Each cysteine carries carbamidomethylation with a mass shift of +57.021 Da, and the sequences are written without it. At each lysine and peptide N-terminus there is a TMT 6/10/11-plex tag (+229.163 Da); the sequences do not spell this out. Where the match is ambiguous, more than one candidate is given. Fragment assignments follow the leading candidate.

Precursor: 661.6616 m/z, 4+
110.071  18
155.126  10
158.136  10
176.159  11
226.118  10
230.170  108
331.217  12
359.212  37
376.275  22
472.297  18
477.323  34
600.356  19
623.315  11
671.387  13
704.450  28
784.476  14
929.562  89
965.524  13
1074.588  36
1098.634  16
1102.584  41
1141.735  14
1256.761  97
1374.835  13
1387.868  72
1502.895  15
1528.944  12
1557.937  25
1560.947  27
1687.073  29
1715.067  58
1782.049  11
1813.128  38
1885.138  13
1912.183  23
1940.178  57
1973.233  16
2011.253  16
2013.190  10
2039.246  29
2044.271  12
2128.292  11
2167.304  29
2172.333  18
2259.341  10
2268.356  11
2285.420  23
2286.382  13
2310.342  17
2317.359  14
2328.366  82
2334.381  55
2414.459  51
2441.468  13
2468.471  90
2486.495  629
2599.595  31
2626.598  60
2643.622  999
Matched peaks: whole tag (230.17), a1+ (331.22), b1+ (359.21), y1+ (376.28), b2+ (472.30), y2+ (477.32), b3+ (600.36), b4+ (671.39), y4+ (704.45), b5+ (784.48), y6+ (929.56), b6+ (1141.74), b7+ (1256.76), y8+ (1387.87), y9+ (1502.90), a9+ (1687.07), b9+ (1715.07), a11+ (1912.18), b11+ (1940.18), y11+ (1973.23), a12+ (2011.25), b12+ (2039.25), y12+ (2044.27), b13+ (2167.30), y13+ (2172.33), b14+ (2268.36), y14+ (2285.42), p+ (2643.62)
Peptide call: EIQALKDTKPQVQTK
Estimated probability: 99%
Modifications: only the fixed ones; Elemental formula: C107[13C]16H211N25[15N]4O33; Explained intensity: 58%; Bonds covered: 12 of 14; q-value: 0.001; From protein: Periplakin (PPL, O60437); Order not shown by the fragments: T8-K9, P10-Q11

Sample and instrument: Taxon: Homo sapiens. Recorded for this sample: material: esophageal biopsy; multiplexed: Barrett's esophagus, paired adjacent normal and non-Barrett's control biopsies. Proteolysis: trypsin. Data acquired on Q Exactive HF-X. The software merged each recognised isotope cluster into one peak at charge 1.